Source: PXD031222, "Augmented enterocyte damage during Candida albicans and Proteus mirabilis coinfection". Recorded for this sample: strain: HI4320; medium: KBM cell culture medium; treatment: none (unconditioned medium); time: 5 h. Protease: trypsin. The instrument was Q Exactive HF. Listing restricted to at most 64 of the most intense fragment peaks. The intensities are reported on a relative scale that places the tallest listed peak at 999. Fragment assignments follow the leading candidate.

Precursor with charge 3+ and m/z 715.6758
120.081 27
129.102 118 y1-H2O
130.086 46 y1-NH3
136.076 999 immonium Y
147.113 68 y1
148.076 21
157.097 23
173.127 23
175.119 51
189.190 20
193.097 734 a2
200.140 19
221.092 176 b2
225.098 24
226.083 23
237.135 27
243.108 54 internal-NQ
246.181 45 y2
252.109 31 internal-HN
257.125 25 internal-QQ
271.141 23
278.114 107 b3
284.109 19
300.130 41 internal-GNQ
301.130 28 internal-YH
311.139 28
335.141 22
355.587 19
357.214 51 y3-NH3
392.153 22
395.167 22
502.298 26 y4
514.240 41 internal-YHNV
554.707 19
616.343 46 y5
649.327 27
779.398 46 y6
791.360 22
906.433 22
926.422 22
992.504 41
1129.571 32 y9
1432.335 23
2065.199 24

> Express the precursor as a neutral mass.
Neutral mass = 3 × (m/z − 1.00728) = 2144.006 Da.

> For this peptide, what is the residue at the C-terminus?
Lysine (K)

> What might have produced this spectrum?
- GYGYGNQLYHNVYNQQVK, probability 99%

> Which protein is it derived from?
O-antigen ligase (rfaL, B4F0X5, Proteus mirabilis), residues 292 to 309.

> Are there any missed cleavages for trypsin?
None present.

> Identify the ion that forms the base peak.
The ion observed at m/z 136.076 is immonium Y. It represents the immonium ion of tyrosine.